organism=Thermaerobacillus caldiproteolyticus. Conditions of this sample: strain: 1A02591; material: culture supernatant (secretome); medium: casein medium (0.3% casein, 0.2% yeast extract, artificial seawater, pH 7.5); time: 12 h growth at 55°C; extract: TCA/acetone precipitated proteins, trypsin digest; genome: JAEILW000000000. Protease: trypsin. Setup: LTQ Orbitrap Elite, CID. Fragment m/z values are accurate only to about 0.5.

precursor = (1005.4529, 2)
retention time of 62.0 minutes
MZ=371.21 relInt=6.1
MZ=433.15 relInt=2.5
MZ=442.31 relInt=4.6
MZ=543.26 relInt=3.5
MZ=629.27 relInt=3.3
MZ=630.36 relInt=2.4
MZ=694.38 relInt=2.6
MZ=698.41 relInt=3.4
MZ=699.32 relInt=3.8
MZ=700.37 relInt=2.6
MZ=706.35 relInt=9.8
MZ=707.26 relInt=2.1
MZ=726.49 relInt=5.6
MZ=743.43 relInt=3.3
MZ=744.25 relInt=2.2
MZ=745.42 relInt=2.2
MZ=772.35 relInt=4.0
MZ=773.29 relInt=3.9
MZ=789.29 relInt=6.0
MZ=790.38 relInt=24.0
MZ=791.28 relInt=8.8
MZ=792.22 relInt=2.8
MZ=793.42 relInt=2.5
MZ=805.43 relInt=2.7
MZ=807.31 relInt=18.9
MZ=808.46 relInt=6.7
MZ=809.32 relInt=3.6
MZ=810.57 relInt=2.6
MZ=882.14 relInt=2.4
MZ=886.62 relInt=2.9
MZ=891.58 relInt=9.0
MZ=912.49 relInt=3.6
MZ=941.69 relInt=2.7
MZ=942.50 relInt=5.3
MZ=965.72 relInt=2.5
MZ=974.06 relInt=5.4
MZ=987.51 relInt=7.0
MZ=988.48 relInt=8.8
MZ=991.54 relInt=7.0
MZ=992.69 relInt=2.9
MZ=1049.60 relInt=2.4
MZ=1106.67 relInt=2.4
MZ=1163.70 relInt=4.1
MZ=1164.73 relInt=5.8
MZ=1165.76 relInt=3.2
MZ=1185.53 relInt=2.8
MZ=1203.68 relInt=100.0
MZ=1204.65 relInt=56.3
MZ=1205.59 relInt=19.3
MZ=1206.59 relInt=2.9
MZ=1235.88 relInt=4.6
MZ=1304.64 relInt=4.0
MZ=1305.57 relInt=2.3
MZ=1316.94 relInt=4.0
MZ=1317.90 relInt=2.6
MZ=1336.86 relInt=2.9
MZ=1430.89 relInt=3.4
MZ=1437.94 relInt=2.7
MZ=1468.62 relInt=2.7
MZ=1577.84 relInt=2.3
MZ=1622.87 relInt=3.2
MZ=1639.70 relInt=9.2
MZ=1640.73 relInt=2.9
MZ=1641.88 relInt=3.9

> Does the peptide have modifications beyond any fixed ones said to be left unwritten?
Yes, the following: carbamidomethylation on C1 and oxidation on M5.

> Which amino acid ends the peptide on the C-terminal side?
R, arginine.

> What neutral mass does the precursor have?
Computed: 2008.891 Da. Method: (m/z − 1.00728) × 2.

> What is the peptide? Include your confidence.
C[+57.0215]SGQM[+15.9949]NIPDGEVYTAPVR 0.99

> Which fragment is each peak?
371.21 (y3), 442.31 (y4), 543.26 (y5), 706.35 (y6), 805.43 (y7), 991.54 (y9), 1106.67 (y10), 1203.68 (y11), 1430.89 (y13), 1577.84 (y14), 882.14 (y16^2), 433.15 (b4), 694.38 (b6), 807.31 (b7), 1304.64 (b12), 1639.70 (b15), 1185.53 (y11-H2O), 789.29 (b7-H2O), 790.38 (b7-NH3), 707.26 (y6 13C), 791.28 (b7-NH3 13C), 808.46 (b7 13C), 992.69 (y9 13C), 1204.65 (y11 13C), 1305.57 (b12 13C), 1640.73 (b15 13C)

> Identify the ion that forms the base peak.
Identity of m/z 1203.68: y11 - the last 11 residues (PDGEVYTAPVR), charge 1+.

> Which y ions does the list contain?
y3, y4, y5, y6, y7, y9, y10, y11, y13, y14 and y16.

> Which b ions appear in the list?
b4, b6, b7, b12 and b15.